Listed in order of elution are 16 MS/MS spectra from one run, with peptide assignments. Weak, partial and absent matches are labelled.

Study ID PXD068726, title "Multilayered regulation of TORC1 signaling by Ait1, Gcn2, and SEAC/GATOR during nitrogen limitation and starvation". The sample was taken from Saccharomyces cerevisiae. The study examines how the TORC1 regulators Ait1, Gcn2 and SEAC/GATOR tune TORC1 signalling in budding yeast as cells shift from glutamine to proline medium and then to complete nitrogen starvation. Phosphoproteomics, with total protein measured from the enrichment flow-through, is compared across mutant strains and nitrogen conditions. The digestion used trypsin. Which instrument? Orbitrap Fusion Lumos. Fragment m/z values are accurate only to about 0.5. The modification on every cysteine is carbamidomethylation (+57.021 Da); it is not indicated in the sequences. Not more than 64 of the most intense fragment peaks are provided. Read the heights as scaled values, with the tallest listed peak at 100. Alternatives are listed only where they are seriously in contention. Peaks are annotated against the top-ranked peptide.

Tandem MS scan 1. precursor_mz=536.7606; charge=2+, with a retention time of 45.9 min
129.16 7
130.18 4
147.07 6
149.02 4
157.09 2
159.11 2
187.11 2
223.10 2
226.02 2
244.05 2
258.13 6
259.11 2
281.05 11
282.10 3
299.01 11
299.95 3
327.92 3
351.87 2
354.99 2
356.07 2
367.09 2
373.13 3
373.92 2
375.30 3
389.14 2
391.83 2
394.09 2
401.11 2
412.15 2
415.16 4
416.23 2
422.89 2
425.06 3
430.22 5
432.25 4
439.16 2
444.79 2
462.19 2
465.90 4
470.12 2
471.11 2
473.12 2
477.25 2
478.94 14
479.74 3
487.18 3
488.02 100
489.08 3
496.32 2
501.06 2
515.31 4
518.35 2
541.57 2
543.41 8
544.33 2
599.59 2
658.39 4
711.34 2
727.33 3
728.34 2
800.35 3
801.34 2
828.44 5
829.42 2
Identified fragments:
m/z 147.07: y1+
m/z 226.02: b2-H2O+
m/z 244.05: b2+
m/z 412.15: b4-H2O+
m/z 415.16: y3+
m/z 430.22: b4+
m/z 432.25: y4-H3PO4+
m/z 488.02: prec-H3PO4++
m/z 543.41: b5+
m/z 544.33: b5+ 13C
m/z 658.39: b6+
m/z 727.33: b7-H2O+
m/z 828.44: b8-H3PO4+
Proposed peptide: RSVSIDST[+79.9663]K
Match probability: 85%
Could also be: RSVSIDS[+79.9663]TK, probability 15%
The doubt is over which residue is modified.
Explained intensity: 48%
Neutral mass: 1071.507 Da

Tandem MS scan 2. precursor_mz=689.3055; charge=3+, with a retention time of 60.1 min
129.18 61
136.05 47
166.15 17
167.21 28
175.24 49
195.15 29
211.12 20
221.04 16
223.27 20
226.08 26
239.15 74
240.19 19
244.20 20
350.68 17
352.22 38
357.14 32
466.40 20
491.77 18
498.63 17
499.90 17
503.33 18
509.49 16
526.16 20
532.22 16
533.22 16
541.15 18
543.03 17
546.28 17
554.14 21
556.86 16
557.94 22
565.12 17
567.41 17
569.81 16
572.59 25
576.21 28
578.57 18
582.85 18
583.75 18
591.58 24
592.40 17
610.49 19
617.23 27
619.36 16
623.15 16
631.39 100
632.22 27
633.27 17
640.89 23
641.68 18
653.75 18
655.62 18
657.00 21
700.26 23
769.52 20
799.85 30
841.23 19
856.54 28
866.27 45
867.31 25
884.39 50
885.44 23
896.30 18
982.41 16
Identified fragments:
m/z 175.24: y1+
m/z 211.12: y3++ or a2+
m/z 239.15: b2+
m/z 352.22: b3+
m/z 357.14: b6++
m/z 491.77: y8++
m/z 543.03: b9++
m/z 591.58: b10++
m/z 631.39: y5+
m/z 632.22: y5+ 13C
m/z 657.00: prec-H3PO4+++
m/z 885.44: y7+
m/z 982.41: y8+
Proposed peptide: THINCSQDKPSS[+79.9663]PLMDR
Match probability: 95%
Explained intensity: 29%
Neutral mass: 2064.895 Da

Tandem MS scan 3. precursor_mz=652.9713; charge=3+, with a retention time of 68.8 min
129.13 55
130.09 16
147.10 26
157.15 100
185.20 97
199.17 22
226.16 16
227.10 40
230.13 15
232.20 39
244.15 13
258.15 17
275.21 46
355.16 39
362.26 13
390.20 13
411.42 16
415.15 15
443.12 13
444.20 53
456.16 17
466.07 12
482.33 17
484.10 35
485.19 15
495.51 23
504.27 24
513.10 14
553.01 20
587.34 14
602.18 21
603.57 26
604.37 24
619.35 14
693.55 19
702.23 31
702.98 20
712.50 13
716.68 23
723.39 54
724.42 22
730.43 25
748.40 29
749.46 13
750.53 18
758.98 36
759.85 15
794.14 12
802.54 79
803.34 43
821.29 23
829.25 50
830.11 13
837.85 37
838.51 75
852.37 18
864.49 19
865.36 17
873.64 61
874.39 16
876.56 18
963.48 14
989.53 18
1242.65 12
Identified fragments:
m/z 129.13: y1-H2O+
m/z 147.10: y1+
m/z 157.15: a2+
m/z 185.20: b2+
m/z 258.15: y2-NH3+
m/z 275.21: y2+
m/z 390.20: y3+
m/z 456.16: b5+
m/z 495.51: y8++
m/z 504.27: y4+
m/z 553.01: y9++
m/z 619.35: y5+
m/z 702.23: y12-H3PO4++
m/z 730.43: y6-H2O+
m/z 748.40: y6+
m/z 749.46: y6+ 13C
m/z 758.98: y13-H3PO4++
m/z 802.54: y14-H3PO4++
m/z 837.85: y15-H3PO4++
m/z 873.64: y16-H3PO4++
m/z 876.56: y7+
m/z 989.53: y8+
Proposed peptide: IAASLS[+79.9663]DDDLKEDNDKK
Match probability: 95%
Explained intensity: 45%
Neutral mass: 1955.892 Da

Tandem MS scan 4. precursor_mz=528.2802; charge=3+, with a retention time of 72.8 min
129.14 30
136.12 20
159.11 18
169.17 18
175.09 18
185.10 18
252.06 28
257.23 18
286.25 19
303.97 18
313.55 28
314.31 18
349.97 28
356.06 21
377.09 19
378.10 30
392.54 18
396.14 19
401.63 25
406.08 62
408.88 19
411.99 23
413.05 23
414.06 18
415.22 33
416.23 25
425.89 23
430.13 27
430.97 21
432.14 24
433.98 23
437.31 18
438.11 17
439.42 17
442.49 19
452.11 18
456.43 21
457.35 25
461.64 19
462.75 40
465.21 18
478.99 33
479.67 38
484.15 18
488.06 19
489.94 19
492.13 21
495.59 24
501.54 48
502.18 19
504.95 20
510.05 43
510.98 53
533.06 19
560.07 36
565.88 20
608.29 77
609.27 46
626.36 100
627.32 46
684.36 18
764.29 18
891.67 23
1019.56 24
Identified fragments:
m/z 169.17: b2-H3PO4+
m/z 175.09: y1+
m/z 406.08: y10+++
m/z 430.13: b8-H3PO4++
m/z 465.21: b4+
m/z 479.67: b8++
m/z 510.05: y8++
m/z 560.07: y9++
m/z 608.29: y10++ or y5-H2O+
m/z 626.36: y5+
m/z 627.32: y5+ 13C
m/z 891.67: y7+
m/z 1019.56: y8+
Proposed peptide: VS[+79.9663]TPVQQHPLLQR
Match probability: 60%
Could also be: VST[+79.9663]PVQQHPLLQR, probability 40%
The doubt is over which residue is modified.
Neutral mass: 1581.819 Da

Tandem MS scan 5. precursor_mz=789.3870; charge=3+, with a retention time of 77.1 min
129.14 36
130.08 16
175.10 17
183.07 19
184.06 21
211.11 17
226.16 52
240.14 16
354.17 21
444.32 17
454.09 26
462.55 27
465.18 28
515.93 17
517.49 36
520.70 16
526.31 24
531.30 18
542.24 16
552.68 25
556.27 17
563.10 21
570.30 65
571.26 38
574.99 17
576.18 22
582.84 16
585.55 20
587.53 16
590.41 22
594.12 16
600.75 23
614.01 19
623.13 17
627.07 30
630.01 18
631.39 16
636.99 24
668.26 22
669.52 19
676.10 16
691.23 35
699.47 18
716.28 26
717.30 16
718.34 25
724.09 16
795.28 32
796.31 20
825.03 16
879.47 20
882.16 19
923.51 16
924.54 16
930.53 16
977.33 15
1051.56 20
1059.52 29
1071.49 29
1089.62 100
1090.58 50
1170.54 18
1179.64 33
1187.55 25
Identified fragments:
m/z 129.14: a1+
m/z 175.10: y1+
m/z 226.16: a2+
m/z 444.32: y4-H3PO4+
m/z 462.55: b8++
m/z 526.31: b9++
m/z 531.30: y5-H3PO4+
m/z 542.24: y4+
m/z 570.30: b5+
m/z 590.41: b10++
m/z 630.01: b11-H2O++
m/z 716.28: y7-H3PO4+
m/z 717.30: y7-H3PO4+ 13C
m/z 795.28: b7+
m/z 796.31: b7+ 13C
m/z 825.03: b14-H2O++
m/z 879.47: y8-H3PO4+
m/z 923.51: b8+
m/z 977.33: y8+
m/z 1051.56: b9+
m/z 1089.62: y10-H3PO4+
m/z 1179.64: b10+
m/z 1187.55: y10+
Proposed peptide: RPTSQPQQQQPLYNASLSS[+79.9663]R
Match probability: 65%
Could also be: RPTSQPQQQQPLYNASLS[+79.9663]SR, probability 25%; RPTSQPQQQQPLYNAS[+79.9663]LSSR, probability 10%
The doubt is over which residue is modified.
Neutral mass: 2365.139 Da

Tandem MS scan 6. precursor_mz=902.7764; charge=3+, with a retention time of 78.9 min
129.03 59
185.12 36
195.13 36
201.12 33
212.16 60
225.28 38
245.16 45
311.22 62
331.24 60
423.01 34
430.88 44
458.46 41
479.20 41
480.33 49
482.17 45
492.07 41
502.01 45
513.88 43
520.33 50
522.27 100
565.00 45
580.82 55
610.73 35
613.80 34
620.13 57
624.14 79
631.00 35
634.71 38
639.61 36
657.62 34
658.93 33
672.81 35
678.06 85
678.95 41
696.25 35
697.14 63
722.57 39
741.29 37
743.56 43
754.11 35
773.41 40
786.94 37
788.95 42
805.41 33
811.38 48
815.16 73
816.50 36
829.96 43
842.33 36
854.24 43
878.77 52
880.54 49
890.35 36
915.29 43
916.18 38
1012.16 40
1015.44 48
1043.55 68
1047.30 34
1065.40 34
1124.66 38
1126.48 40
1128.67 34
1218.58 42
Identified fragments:
m/z 212.16: b2+
m/z 331.24: y3+
m/z 458.46: b8++ or b12+++
m/z 816.50: b7+
m/z 890.35: b16++
m/z 1043.55: b9+
Proposed peptide: PNTHTQHVQISEPNPVNTLST[+79.9663]PSK
Match probability: 65%
Could also be: PNTHTQHVQISEPNPVNTLS[+79.9663]TPSK, probability 10%; PNTHTQHVQIS[+79.9663]EPNPVNTLSTPSK, probability 5%; other, probability 20%
The doubt is over which residue is modified.
Neutral mass: 2705.307 Da

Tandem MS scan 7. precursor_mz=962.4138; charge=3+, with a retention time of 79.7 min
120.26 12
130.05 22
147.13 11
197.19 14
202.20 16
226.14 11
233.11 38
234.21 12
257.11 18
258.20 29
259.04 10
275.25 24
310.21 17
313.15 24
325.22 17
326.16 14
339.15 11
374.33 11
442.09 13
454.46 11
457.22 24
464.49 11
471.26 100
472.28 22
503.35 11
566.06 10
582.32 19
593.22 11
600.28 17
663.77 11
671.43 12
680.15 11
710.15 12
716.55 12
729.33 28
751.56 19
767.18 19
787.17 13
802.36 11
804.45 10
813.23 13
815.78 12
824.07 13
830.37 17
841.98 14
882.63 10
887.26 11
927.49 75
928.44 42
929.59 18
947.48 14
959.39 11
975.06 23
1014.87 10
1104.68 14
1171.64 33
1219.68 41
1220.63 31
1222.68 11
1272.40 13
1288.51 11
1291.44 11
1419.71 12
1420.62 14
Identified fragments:
m/z 130.05: y1-NH3+
m/z 147.13: y1+
m/z 233.11: a2+
m/z 257.11: y2-H2O+
m/z 275.25: y2+
m/z 374.33: y3+
m/z 471.26: y4+
m/z 472.28: y4+ 13C
m/z 582.32: y5-H2O+
m/z 600.28: y5+
m/z 710.15: b12++
m/z 729.33: y6+
m/z 830.37: y7+
m/z 927.49: y8+
m/z 928.44: y8+ 13C
m/z 1219.68: b10+
m/z 1220.63: b10+ 13C
m/z 1419.71: b12+
Proposed peptide: FIDNAREEEDAEEDS[+79.9663]QPTEEPVQK
Match probability: 99%
Explained intensity: 45%
Neutral mass: 2884.220 Da

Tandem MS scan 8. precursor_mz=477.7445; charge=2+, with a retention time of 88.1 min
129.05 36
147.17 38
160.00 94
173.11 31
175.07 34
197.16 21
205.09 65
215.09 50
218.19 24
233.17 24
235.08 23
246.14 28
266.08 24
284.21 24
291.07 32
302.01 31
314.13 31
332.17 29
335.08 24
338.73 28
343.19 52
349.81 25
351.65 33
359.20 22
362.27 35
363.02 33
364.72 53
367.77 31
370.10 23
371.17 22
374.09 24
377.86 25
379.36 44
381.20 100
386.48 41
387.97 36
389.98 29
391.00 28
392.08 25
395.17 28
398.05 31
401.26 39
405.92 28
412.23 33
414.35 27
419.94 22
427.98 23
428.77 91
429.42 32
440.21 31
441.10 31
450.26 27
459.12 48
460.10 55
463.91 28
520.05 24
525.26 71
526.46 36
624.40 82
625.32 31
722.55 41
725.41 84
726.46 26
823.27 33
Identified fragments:
m/z 129.05: y1-H2O+
m/z 147.17: y1+
m/z 205.09: a2+
m/z 215.09: b2-H2O+
m/z 233.17: b2+
m/z 246.14: y2+
m/z 314.13: b3-H2O+
m/z 332.17: b3+
m/z 343.19: y3+
m/z 412.23: y4-H3PO4+ or y7++
m/z 428.77: prec-H3PO4++
m/z 525.26: y5-H3PO4+
m/z 624.40: y6-H3PO4+
m/z 625.32: y6-H3PO4+ 13C
m/z 722.55: y6+
m/z 725.41: y7-H3PO4+
m/z 726.46: y7-H3PO4+ 13C
m/z 823.27: y7+
Proposed peptide: MTVIS[+79.9663]PVK
Match probability: 99%
Explained intensity: 36%
Neutral mass: 953.474 Da

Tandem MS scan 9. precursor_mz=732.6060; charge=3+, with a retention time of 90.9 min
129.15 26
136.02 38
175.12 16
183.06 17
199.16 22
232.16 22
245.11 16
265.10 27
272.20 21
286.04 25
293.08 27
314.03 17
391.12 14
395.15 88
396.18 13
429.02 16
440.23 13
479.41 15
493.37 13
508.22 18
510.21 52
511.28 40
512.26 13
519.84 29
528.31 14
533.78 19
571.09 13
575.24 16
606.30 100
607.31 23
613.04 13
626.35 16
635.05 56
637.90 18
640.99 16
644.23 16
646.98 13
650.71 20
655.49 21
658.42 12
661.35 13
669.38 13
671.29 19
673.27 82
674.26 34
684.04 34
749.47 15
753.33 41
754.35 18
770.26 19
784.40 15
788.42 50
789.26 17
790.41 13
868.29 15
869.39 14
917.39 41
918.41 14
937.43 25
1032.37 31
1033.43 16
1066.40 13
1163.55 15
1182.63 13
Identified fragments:
m/z 136.02: immonium Y
m/z 175.12: y1+
m/z 232.16: y2+
m/z 395.15: y3+
m/z 396.18: y3+ 13C
m/z 510.21: y4+
m/z 533.78: b10-H3PO4++
m/z 606.30: b6+
m/z 607.31: b6+ 13C
m/z 673.27: y5+
m/z 674.26: y5+ 13C
m/z 753.33: b7+
m/z 754.35: b7+ 13C
m/z 788.42: y6+
m/z 789.26: y6+ 13C
m/z 868.29: b8+
m/z 917.39: y7+
m/z 918.41: y7+ 13C
m/z 1032.37: y8+
m/z 1033.43: y8+ 13C
m/z 1066.40: b10-H3PO4+
Proposed peptide: GRGYGDFDS[+79.9663]EDEDYDYGR
Match probability: 99%
Explained intensity: 47%
Neutral mass: 2194.796 Da

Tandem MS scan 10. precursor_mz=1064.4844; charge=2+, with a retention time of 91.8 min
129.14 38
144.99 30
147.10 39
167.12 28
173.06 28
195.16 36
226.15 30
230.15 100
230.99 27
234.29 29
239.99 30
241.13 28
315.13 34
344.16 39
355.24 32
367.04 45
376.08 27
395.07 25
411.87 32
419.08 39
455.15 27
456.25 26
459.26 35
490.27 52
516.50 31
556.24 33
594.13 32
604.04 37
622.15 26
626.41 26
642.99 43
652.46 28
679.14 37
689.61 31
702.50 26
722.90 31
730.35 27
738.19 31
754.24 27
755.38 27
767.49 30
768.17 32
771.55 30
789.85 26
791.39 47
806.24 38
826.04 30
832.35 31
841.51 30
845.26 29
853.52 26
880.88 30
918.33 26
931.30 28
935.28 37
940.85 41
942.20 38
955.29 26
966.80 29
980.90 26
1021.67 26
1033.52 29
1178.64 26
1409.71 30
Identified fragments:
m/z 144.99: a2+
m/z 147.10: y1+
m/z 173.06: b2+
m/z 230.15: b3+
m/z 419.08: y4+
m/z 490.27: y5+
m/z 604.04: y6+
m/z 622.15: b7-H3PO4+
m/z 806.24: y8+
m/z 918.33: y9-NH3+
m/z 935.28: y9+
m/z 1178.64: y11+
Proposed peptide: TAGLLS[+79.9663]PTEENETTNAGQSK
Match probability: 95%
Explained intensity: 23%
Neutral mass: 2126.954 Da

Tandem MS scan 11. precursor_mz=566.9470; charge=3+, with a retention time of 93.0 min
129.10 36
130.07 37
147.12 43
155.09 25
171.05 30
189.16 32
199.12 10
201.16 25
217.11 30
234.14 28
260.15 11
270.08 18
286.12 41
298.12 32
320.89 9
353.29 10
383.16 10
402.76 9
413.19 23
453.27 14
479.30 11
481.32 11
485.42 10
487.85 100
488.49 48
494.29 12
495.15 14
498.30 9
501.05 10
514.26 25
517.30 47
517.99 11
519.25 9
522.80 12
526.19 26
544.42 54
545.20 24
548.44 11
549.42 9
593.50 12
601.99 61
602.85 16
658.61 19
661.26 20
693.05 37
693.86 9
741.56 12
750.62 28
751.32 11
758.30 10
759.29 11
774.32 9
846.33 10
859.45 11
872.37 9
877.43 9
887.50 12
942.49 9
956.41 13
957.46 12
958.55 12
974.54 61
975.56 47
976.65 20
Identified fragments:
m/z 129.10: y1-H2O+
m/z 147.12: y1+
m/z 189.16: a2+
m/z 199.12: b2-H2O+ or y3++
m/z 217.11: b2+
m/z 234.14: y2+
m/z 286.12: b3-H3PO4+
m/z 487.85: y8++
m/z 494.29: y4+
m/z 495.15: y12+++
m/z 514.26: b5-H3PO4+
m/z 544.42: y9++
m/z 601.99: y10++
m/z 658.61: y11++
m/z 693.05: y12-H3PO4++
m/z 750.62: y13-H3PO4++
m/z 877.43: y7+
m/z 974.54: y8+
m/z 975.56: y8+ 13C
Proposed peptide: TDS[+79.9663]IDIPVRQPYSK
Match probability: 95%
Could also be: T[+79.9663]DSIDIPVRQPYSK, probability 5%
The doubt is over which residue is modified.
Explained intensity: 49%
Neutral mass: 1697.819 Da

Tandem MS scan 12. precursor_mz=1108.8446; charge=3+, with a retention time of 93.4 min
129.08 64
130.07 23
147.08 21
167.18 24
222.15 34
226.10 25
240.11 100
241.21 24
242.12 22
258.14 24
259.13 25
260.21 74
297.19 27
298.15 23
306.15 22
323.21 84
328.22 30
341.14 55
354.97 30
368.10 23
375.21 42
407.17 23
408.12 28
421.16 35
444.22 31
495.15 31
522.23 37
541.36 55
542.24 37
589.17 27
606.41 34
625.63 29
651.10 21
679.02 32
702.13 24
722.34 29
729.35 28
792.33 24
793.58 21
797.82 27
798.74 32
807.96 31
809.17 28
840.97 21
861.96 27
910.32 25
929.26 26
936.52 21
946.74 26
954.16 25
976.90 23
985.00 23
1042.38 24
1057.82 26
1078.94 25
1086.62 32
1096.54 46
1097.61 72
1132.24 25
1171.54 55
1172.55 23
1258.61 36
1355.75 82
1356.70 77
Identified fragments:
m/z 129.08: y1-H2O+
m/z 147.08: y1+
m/z 240.11: b2-H2O+
m/z 258.14: b2+
m/z 260.21: y2+
m/z 341.14: b3-H3PO4+
m/z 375.21: y3+
m/z 421.16: b3-H2O+ or b8-H3PO4++
m/z 522.23: y4+
m/z 722.34: b6+ or y6+
m/z 792.33: b7-NH3+ or y7-NH3+
m/z 936.52: b17-H3PO4++
m/z 976.90: b17-NH3++ or b17-H2O++
m/z 985.00: b18-H3PO4++
m/z 1171.54: y11+
m/z 1172.55: y11+ 13C
m/z 1355.75: y13+
m/z 1356.70: y13+ 13C
Proposed peptide: EKT[+79.9663]PSVSETKTEEEENAPSSTSSSSIFDIK
Match probability: 50%
Could also be: EKTPSVSET[+79.9663]KTEEEENAPSSTSSSSIFDIK, probability 15%; EKTPSVSETKT[+79.9663]EEEENAPSSTSSSSIFDIK, probability 10%; EKTPS[+79.9663]VSETKTEEEENAPSSTSSSSIFDIK, probability 10%; other, probability 15%
The doubt is over which residue is modified.
Neutral mass: 3323.512 Da

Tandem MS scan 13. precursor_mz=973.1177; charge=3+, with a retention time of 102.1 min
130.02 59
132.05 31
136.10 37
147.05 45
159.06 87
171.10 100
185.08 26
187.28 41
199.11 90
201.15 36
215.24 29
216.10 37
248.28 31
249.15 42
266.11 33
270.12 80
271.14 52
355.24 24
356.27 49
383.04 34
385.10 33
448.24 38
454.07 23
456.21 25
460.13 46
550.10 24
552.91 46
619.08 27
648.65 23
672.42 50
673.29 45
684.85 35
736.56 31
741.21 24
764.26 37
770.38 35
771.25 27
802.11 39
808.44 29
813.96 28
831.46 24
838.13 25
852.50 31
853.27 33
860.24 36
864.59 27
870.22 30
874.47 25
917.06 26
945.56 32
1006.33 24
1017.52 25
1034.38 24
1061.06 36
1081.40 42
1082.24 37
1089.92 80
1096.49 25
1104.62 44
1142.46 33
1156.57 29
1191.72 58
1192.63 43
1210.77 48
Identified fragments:
m/z 147.05: y1+
m/z 159.06: immonium W
m/z 248.28: y2+
m/z 448.24: y4+
m/z 552.91: y10++
m/z 764.26: y7+
m/z 1089.92: y20++
m/z 1104.62: y10+
m/z 1191.72: y11+
m/z 1192.63: y11+ 13C
Proposed peptide: WTIGS[+79.9663]DTESSREPSISPNENTTSITK
Match probability: 25%
Could also be: WTIGSDTESSREPS[+79.9663]ISPNENTTSITK, probability 10%; WTIGSDTESS[+79.9663]REPSISPNENTTSITK, probability 10%; WTIGSDTES[+79.9663]SREPSISPNENTTSITK, probability 10%; other, probability 45%
The doubt is over which residue is modified.
Neutral mass: 2916.331 Da

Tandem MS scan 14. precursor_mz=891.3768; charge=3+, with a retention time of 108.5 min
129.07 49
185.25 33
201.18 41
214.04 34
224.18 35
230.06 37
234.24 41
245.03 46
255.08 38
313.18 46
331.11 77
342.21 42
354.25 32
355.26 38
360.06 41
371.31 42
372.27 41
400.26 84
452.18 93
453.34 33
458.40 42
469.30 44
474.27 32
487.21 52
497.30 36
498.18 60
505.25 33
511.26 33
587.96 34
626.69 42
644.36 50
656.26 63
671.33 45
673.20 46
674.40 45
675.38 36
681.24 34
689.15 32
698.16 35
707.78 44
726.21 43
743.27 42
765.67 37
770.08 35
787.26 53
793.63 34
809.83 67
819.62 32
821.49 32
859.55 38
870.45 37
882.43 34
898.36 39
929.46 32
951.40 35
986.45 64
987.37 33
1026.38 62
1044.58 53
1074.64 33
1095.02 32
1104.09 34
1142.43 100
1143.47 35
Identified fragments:
m/z 129.07: y1-H2O+
m/z 201.18: a2+
m/z 234.24: y2+
m/z 331.11: y3+
m/z 487.21: y5-H3PO4+
m/z 498.18: y4+
m/z 656.26: y6+
m/z 743.27: b7+
m/z 787.26: y7+
m/z 929.46: b9+
m/z 986.45: y9+
m/z 987.37: y9+ 13C
m/z 1044.58: b20++
m/z 1142.43: y11+
m/z 1143.47: y11+ 13C
Proposed peptide: VEEDGNVADEDDEIGVAQMASS[+79.9663]PSK
Match probability: 95%
Explained intensity: 28%
Neutral mass: 2671.109 Da

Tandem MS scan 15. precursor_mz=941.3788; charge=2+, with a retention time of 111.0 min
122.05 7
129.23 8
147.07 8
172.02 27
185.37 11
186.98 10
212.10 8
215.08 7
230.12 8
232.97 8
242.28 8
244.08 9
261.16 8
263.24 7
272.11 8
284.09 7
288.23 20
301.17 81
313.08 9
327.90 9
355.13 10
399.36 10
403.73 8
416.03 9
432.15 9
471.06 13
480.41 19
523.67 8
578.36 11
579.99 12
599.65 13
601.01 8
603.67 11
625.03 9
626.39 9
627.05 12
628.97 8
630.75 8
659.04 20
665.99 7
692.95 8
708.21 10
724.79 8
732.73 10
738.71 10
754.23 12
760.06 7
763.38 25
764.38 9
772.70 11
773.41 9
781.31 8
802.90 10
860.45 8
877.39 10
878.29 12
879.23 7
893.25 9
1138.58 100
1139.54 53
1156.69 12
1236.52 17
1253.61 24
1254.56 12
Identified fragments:
m/z 172.02: b2+
m/z 284.09: b3-NH3+
m/z 288.23: y2+
m/z 301.17: b3+
m/z 432.15: b4+
m/z 763.38: y6-H3PO4+
m/z 764.38: y6-H3PO4+ 13C
m/z 1138.58: y9-H3PO4+
m/z 1236.52: y9+
m/z 1253.61: y10-H3PO4+
m/z 1254.56: y10-H3PO4+ 13C
Proposed peptide: NGEMVDPYDYENS[+79.9663]LR
Match probability: 99%
Explained intensity: 37%
Neutral mass: 1880.743 Da

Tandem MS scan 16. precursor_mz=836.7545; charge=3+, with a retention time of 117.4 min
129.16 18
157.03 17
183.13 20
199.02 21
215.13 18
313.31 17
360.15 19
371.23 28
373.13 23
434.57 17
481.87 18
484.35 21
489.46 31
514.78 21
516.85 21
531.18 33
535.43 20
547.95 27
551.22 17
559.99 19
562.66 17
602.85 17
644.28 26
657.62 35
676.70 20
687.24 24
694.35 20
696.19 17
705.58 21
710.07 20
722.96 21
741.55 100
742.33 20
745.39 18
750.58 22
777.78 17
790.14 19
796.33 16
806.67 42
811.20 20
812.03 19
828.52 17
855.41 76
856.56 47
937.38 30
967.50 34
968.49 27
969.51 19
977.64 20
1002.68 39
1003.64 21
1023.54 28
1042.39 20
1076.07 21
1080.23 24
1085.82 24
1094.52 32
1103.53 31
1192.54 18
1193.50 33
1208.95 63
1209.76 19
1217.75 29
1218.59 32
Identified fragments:
m/z 157.03: y1-H2O+
m/z 371.23: y6++
m/z 531.18: y4+
m/z 547.95: b11-H3PO4++
m/z 644.28: y5+
m/z 694.35: b13-H2O++
m/z 741.55: y6+
m/z 855.41: y7+
m/z 856.56: y7+ 13C
m/z 1002.68: y8+
m/z 1003.64: y8+ 13C
m/z 1103.53: y9+
m/z 1192.54: b11+
m/z 1193.50: b12-H3PO4+
m/z 1217.75: y10+
Proposed peptide: S[+79.9663]NSTSPRPSVVVNTFNPINIER
Match probability: 60%
Could also be: SNSTSPRPS[+79.9663]VVVNTFNPINIER, probability 10%; SNSTS[+79.9663]PRPSVVVNTFNPINIER, probability 10%; SNS[+79.9663]TSPRPSVVVNTFNPINIER, probability 5%; other, probability 15%
The doubt is over which residue is modified.
Neutral mass: 2507.242 Da